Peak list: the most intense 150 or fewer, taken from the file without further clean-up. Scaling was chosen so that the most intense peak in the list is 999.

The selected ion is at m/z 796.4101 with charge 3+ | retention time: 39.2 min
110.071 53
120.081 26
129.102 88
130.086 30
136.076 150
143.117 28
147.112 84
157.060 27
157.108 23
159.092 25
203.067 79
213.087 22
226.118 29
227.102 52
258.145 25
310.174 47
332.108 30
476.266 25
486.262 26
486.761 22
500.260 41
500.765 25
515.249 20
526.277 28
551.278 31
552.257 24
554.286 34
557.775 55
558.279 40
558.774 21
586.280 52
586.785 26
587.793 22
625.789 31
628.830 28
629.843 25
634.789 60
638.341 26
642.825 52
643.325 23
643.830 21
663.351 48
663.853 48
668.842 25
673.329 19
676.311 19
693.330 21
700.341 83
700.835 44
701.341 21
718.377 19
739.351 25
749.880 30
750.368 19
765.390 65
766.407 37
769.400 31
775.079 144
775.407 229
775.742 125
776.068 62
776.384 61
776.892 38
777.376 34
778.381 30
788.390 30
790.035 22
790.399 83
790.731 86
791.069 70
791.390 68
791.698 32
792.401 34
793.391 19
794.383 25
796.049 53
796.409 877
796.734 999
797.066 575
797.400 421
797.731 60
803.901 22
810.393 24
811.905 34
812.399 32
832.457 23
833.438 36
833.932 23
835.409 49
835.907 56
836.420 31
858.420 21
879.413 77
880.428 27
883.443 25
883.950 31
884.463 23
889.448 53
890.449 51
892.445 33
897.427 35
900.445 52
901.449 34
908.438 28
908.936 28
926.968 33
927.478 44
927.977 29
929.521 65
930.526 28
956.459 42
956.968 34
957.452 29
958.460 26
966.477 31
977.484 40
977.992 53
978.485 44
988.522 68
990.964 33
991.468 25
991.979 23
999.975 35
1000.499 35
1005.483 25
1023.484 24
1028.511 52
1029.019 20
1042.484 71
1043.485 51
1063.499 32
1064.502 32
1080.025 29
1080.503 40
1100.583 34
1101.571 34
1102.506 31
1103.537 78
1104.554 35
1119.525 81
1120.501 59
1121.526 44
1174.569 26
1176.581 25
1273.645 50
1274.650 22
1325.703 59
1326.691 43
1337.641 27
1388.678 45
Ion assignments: y1 = 147.112, y4 = 476.266, y7 = 832.457, y8 = 889.448, y9 = 988.522, y10 = 1103.537, y12 = 1273.645, y13 = 1388.678, y15 2+ = 811.905, b7 = 765.390, b9 2+ = 500.260, b10 2+ = 557.775, b11 2+ = 586.280, b12 2+ = 642.825, b13 2+ = 700.341, b14 2+ = 749.880, b16 2+ = 835.409, b18 2+ = 956.459, b19 2+ = 999.975, y1-H2O = 129.102, y1-NH3 = 130.086, y2-H2O = 258.145, y9-NH3 2+ = 486.262, y12-NH3 2+ = 628.830, b17-NH3 2+ = 883.443, b19-H2O 2+ = 990.964, precursor-H2O 3+ = 790.399, H immonium = 110.071, y9-NH3 2+ iso1 = 486.761, b9 2+ iso1 = 500.765, b10 2+ iso1 = 558.279, b11 2+ iso1 = 586.785, b12 2+ iso1 = 643.325, b12 2+ iso2 = 643.830, precursor-H2O 3+ iso1 = 790.731, precursor-H2O 3+ iso2 = 791.069, b16 2+ iso1 = 835.907, b17-NH3 2+ iso1 = 883.950, y8 iso1 = 890.449, b18 2+ iso1 = 956.968, b19-H2O 2+ iso1 = 991.468, y12 iso1 = 1274.650
Sequence: RPPLGPM[Oxidation]PHDGIDVGNLESLEK - confident, 99%
Mods: oxidation on M7; Molecular formula: C103H167N29O34S; Theoretical neutral mass: 2386.1951 Da; Precursor mass error: +5.6 ppm; Intensity explained: 21%; Backbone bonds with an ion: 12 of 21; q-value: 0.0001; Species: Scophthalmus maximus

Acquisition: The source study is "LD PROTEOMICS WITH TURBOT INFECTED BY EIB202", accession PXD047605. Material from Scophthalmus maximus was analysed. The sample: material: liver lipid droplets; time: 48 hours post-injection; treatment: PBS injection (control). The digestion used trypsin. Peptides were fragmented with HCD and the spectra were recorded on Q Exactive HF.